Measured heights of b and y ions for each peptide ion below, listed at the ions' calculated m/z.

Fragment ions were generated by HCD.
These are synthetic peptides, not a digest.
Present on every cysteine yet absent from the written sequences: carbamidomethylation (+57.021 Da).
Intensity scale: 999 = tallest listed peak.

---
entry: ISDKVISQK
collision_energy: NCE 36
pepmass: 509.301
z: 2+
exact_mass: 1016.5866
x: [147.113,201.123,275.171,316.150,351.729,362.203,409.243,444.245,452.759,475.287,543.314,574.356,656.398,702.451,743.430,817.478,871.488,904.510]
intensity: [430,230,150,50,220,839,190,290,939,779,659,739,130,370,60,440,30,999]
ion: ["y1","b2","y2","b3","y6^2","y3","y7^2","b4","y8^2","y4","b5","y5","b6","y6","b7","y7","b8","y8"]

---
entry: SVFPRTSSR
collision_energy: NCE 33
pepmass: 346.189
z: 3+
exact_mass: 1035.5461
x: [175.119,187.108,262.151,303.670,349.183,352.196,425.730,450.231,475.264]
intensity: [160,90,20,40,50,500,999,210,100]
ion: ["y1","b2","y2","y5^2","y3","y6^2","y7^2","y4","y8^2"]

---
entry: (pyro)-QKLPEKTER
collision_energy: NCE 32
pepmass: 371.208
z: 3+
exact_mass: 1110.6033
x: [175.119,240.134,267.156,304.162,331.677,353.218,380.203,405.209,436.745,450.271,533.304,579.314,662.347,759.400]
intensity: [460,619,60,220,30,470,999,909,100,130,649,40,420,110]
ion: ["y1","b2","y4^2","y2","y5^2","b3","y6^2","y3","y7^2","b4","y4","b5","y5","y6"]

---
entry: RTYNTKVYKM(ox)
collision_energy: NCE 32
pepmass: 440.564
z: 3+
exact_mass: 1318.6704
x: [166.053,258.156,294.148,393.215,421.219,432.240,457.212,513.772,535.262,556.280,577.819,636.310,684.375,764.405,863.473]
intensity: [999,190,559,350,569,290,440,70,819,330,110,490,120,210,120]
ion: ["y1","b2","y2","y6^2","b3","b7^2","y3","b8^2","b4","y4","b9^2","b5","y5","b6","b7"]

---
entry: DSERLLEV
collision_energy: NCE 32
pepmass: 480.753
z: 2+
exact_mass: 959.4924
x: [118.086,203.066,244.609,247.129,301.151,357.693,488.210,601.294,629.398,714.378,758.441,843.421,845.473]
intensity: [689,90,30,70,50,20,440,669,90,999,200,979,30]
ion: ["y1","b2","b4^2","y2","b5^2","b6^2","b4","b5","y5","b6","y6","b7","y7"]

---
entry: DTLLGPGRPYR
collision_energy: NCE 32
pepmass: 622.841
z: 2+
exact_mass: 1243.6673
x: [175.119,217.082,330.166,373.209,401.720,435.235,443.250,458.262,500.271,514.804,565.327,745.410,802.432,810.447,915.516,1070.563]
intensity: [190,100,150,40,70,100,20,70,20,80,999,30,90,60,40,60]
ion: ["y1","b2","b3","y6^2","y7^2","y3","b4","y8^2","b5","y9^2","y10^2","y6","y7","b8","y8","b10"]

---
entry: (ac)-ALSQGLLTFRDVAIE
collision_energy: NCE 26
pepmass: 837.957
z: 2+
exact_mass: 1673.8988
x: [148.060,227.139,261.145,314.171,332.182,431.250,442.230,499.251,546.277,565.322,612.335,622.835,672.370,681.375,702.378,707.888,724.891,725.419,764.430,781.433,826.467,849.446,950.494,973.535,1063.578,1129.636,1176.662,1233.684,1244.663,1343.732,1361.742,1414.769,1448.774,1527.853]
intensity: [190,200,859,150,250,20,140,599,10,130,500,420,539,40,200,669,30,250,30,20,140,240,420,80,330,120,70,240,290,440,40,999,20,30]
ion: ["y1","b2","y2","b3","y3","y4","b4","b5","y5","b10^2","b6","b11^2","b12^2","y12^2","y6","b13^2","y13^2","b7","b14^2","y14^2","b8","y7","y8","b9","y9","b10","y10","y11","b11","b12","y12","b13","y13","b14"]

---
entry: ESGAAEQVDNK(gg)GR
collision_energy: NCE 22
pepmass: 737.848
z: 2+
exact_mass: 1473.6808
x: [175.119,217.082,232.140,274.103,345.140,416.178,465.741,474.278,530.263,545.220,565.781,588.321,601.300,629.810,673.279,703.348,772.347,802.417,887.374,930.475,1001.417,1059.518,1130.555,1201.592,1243.555,1258.613,1300.576]
intensity: [80,20,320,70,190,310,20,150,70,290,290,390,150,659,290,999,370,699,210,809,50,689,460,30,120,30,40]
ion: ["y1","b2","y2","b3","b4","b5","y7^2","y3","y8^2","b6","y9^2","y4","y10^2","y11^2","b7","y5","b8","y6","b9","y7","b10","y8","y9","y10","b11","y11","b12"]

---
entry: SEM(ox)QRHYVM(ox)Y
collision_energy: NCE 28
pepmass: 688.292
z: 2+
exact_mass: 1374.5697
x: [182.081,217.082,329.117,364.117,393.172,428.185,442.708,474.703,524.237,580.255,591.248,597.755,644.776,648.277,728.307,785.336,884.408,948.399,1012.467,1047.468,1159.502]
intensity: [20,60,569,20,90,180,80,410,629,170,50,999,20,130,60,240,130,260,50,430,30]
ion: ["y1","b2","y2","b3","b6^2","y3","y6^2","b7^2","b8^2","y8^2","y4","b9^2","y9^2","b5","y5","b6","y6","b7","y7","b8","y8"]

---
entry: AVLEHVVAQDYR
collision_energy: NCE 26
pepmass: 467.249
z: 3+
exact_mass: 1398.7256
x: [171.113,175.119,291.138,325.187,326.656,338.182,453.209,494.254,558.775,581.268,615.317,649.367,652.305,664.852,748.435,751.373,819.472,850.442,987.501]
intensity: [260,30,10,10,10,410,70,400,110,100,999,110,250,120,30,250,20,130,30]
ion: ["b2","y1","y4^2","b6^2","y5^2","y2","y3","y8^2","y9^2","y4","y10^2","b6","y5","y11^2","b7","y6","b8","y7","y8"]

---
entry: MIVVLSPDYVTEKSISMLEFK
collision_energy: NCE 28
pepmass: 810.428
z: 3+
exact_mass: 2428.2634
x: [147.113,245.132,294.181,344.200,423.224,443.269,536.308,556.353,643.385,656.844,667.348,754.380,787.910,845.424,867.464,893.950,937.466,954.496,994.008,1043.542,1082.591,1093.077,1211.634,1312.682,1411.750]
intensity: [57,999,172,700,46,276,46,57,11,11,23,80,80,11,34,448,643,92,597,344,69,344,34,80,34]
ion: ["y1","b2","y2","b3","y3","b4","y4","b5","b6","y11^2","y5","y6","y13^2","y14^2","y7","y15^2","y16^2","y8","y17^2","y18^2","y9","y19^2","y10","y11","y12"]

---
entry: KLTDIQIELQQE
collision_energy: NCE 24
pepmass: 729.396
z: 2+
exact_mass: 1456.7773
x: [148.060,242.186,276.119,343.234,404.178,406.747,458.261,471.269,517.262,527.811,571.345,591.840,646.304,655.869,699.404,759.388,812.488,887.447,941.530,1054.614,1182.673,1310.731]
intensity: [130,50,999,70,300,30,80,190,190,170,380,200,200,320,280,100,539,90,509,480,559,10]
ion: ["y1","b2","y2","b3","y3","b7^2","b4","b8^2","y4","b9^2","b5","b10^2","y5","b11^2","b6","y6","b7","y7","b8","b9","b10","b11"]